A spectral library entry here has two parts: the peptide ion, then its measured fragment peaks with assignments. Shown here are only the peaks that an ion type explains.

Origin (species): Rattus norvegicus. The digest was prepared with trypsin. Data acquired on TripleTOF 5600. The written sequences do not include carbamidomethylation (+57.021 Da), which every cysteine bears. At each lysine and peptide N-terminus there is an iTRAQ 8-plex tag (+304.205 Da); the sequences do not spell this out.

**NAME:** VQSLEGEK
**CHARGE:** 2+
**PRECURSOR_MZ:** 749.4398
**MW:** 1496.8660
376.277 31 [a1]
404.280 100 [b1]
601.352 17 [b3-H2O]
637.390 17 [y3]
732.461 14 [b4]
861.484 26 [b5]
966.534 17 [y6]
1076.566 18 [y7-H2O]
1094.581 17 [y7]
P(correct): 95%

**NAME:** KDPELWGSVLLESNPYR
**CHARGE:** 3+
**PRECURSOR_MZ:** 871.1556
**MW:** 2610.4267
159.092 19 [immonium W]
175.119 16 [y1]
199.109 12 [int. PE-CO]
227.104 37 [int. PE]
305.211 13 [whole tag]
321.155 12 [y2-NH3]
369.260 13 [b1++]
418.208 38 [y3-NH3]
426.770 100 [b2++]
435.237 30 [y3]
539.819 18 [b4++]
636.309 33 [y5]
765.363 10 [y6]
852.548 15 [b2]
878.430 15 [y7]
991.508 19 [y8]
1234.634 21 [y11]
P(correct): 99%